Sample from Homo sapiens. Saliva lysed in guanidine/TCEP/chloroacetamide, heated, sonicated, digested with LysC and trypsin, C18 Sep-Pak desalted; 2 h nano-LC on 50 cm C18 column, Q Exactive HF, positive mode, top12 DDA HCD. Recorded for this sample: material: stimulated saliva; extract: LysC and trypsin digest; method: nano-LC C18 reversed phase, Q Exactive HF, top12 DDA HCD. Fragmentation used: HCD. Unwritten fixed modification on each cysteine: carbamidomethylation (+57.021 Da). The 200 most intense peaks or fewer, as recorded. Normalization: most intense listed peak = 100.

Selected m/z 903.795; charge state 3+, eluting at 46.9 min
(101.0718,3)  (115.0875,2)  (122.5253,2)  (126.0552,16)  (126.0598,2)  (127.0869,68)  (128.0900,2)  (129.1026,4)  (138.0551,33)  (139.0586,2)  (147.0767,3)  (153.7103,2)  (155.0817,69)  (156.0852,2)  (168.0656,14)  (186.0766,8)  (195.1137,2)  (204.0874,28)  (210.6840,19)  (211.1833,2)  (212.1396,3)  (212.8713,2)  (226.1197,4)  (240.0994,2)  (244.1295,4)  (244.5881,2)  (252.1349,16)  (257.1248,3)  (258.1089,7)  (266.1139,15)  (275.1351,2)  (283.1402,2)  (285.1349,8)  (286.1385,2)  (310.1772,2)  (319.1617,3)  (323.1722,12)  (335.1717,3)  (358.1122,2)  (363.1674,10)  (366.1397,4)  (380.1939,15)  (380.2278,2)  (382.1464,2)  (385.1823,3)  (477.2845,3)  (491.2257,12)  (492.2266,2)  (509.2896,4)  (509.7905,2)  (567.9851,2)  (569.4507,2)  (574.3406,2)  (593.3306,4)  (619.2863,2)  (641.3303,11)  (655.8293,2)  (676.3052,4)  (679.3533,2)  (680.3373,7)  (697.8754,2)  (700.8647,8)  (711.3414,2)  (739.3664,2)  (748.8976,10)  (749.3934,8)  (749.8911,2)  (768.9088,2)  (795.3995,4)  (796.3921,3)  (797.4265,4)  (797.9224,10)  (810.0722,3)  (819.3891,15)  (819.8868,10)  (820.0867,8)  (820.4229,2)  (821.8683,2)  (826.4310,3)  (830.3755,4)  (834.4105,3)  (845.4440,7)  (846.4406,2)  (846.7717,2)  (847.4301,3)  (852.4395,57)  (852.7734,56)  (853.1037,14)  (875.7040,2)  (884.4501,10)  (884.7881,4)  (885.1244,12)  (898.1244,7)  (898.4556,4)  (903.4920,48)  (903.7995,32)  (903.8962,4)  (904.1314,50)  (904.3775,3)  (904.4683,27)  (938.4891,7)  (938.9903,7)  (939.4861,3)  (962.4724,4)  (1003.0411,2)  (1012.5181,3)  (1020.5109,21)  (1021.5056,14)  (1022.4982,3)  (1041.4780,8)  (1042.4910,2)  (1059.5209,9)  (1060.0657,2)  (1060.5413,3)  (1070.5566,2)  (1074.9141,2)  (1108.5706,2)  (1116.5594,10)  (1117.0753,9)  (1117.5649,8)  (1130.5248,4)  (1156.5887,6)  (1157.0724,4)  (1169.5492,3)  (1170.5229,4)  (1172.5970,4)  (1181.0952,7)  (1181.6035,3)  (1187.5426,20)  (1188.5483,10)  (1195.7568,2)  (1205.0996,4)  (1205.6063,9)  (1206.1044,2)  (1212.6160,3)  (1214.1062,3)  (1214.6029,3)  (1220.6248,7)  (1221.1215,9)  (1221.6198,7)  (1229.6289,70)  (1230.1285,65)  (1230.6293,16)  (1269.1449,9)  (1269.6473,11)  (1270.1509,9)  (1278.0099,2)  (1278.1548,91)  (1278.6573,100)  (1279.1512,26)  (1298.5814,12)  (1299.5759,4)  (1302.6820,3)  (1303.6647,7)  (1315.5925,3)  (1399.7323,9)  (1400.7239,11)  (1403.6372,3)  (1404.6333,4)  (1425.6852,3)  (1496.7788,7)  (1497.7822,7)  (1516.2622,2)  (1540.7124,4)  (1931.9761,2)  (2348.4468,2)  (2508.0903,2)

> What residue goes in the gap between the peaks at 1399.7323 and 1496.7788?
The gap is 97.0465, which matches proline (P), residue mass 97.0528.

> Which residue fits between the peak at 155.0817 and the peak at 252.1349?
The distance between the peaks is 97.0532, which fits the residue mass of proline (P), 97.0528.

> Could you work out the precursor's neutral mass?
Applying (m/z − 1.00728) × 3 yields 2708.363 Da.

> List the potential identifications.
GPPPQGGN[+0.9840]KPQGPPPPGKPQGPPPQGDK
Estimated confidence: 0.95

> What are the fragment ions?
- immonium Q, 101.07
- a2+, 127.09
- a2+ isotope, 128.09
- y1-H2O+, 129.10
- b2+, 155.08
- b2+ isotope, 156.09
- int(PP), 195.11
- int(PQ), 226.12
- y2-H2O+, 244.13
- b3+, 252.13
- int(PQG), 283.14
- y3+, 319.16
- int(PPQ), 323.17
- int(PPQG), 380.19
- int(PPGK), 380.23
- int(PPPGK), 477.28
- y6+, 641.33
- b14++, 655.83
- y15++, 748.90
- y15++ isotope, 749.39
- y15++ 2nd isotope, 749.89
- y8+, 795.40
- y16++, 797.43
- y25+++, 820.09
- y25+++ isotope, 820.42
- b9+, 834.41
- b18++, 845.44
- y26+++, 852.44
- y26+++ isotope, 852.77
- y26+++ 2nd isotope, 853.10
- y27+++, 884.79
- parent-NH3+++, 898.12
- parent-NH3+++ isotope, 898.46
- parent+++, 903.80
- parent+++ isotope, 904.13
- parent+++ 2nd isotope, 904.47
- y19++, 938.49
- y19++ isotope, 938.99
- y19++ 2nd isotope, 939.49
- y10+, 1020.51
- y10+ isotope, 1021.51
- b11+, 1059.52
- y23-NH3++, 1108.57
- y23++, 1117.08
- y24-NH3++, 1172.60
- y24++, 1181.10
- y24++ isotope, 1181.60
- y25-H2O++, 1220.62
- y25-H2O++ isotope, 1221.12
- y25-H2O++ 2nd isotope, 1221.62
- y25++, 1229.63
- y25++ isotope, 1230.13
- y25++ 2nd isotope, 1230.63
- y26-H2O++, 1269.14
- y26-H2O++ isotope, 1269.65
- y26-H2O++ 2nd isotope, 1270.15
- y26++, 1278.15
- y26++ isotope, 1278.66
- y26++ 2nd isotope, 1279.15
- y13+, 1302.68
- y14+, 1399.73
- y14+ isotope, 1400.72
- y15+, 1496.78
- y15+ isotope, 1497.78